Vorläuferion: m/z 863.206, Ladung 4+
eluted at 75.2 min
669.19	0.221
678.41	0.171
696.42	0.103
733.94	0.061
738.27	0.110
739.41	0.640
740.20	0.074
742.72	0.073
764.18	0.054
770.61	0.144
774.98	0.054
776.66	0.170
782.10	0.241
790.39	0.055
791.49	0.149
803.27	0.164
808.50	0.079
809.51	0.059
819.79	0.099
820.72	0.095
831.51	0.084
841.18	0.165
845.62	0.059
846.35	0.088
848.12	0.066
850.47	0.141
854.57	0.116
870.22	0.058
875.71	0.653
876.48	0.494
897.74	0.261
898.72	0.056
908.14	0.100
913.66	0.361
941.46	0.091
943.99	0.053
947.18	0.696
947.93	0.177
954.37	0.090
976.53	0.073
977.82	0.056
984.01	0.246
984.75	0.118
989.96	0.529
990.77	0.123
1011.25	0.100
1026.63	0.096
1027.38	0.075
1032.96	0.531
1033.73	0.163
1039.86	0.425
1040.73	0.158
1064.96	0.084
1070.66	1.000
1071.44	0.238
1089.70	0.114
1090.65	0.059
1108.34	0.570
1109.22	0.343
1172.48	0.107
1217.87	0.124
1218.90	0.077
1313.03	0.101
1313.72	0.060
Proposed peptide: QLLEQTLPAIKHGNILEIAQRENEATC[Carbamidomethyl]FGR [confident]
PTMs: carbamidomethylation on C27
Formula: C149H245N45O47S
Monoisotopic mass: 3448.7885 Da
Matched intensity: 51%
Cleavages seen: 11 of 29
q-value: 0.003
Measured neutral mass: 3448.795 Da
Stretches of unproven order: Q1-L2, L3-E4, T6-L7, P8-I10, N14-I15, E17-E22, N23-R30
Marked peaks: y_28^3 at 1070.66 | y_25^3 at 947.18 | y_23^3 at 875.71 | y_19^3 at 739.41 | y_19^2 at 1108.34 | y_27^3 or b_19-18^2 at 1032.96 | y_26^3 at 989.96 | y_18^2 at 1039.86 | y_15^2 at 897.74 | y_14^2 at 841.18 | b_10-18 at 1089.70 | y_20^2 at 1172.48 | b_6-17 at 696.42 | y_23^2 at 1313.03 | y_17^2 at 1011.25 | y_8 at 954.37 | b_7-18 at 808.50 | b_9-18 at 976.53

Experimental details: The peptides result from digestion with trypsin. Measured on LTQ Orbitrap Elite (CID). MS2 resolution: low (0.5 m/z tolerance).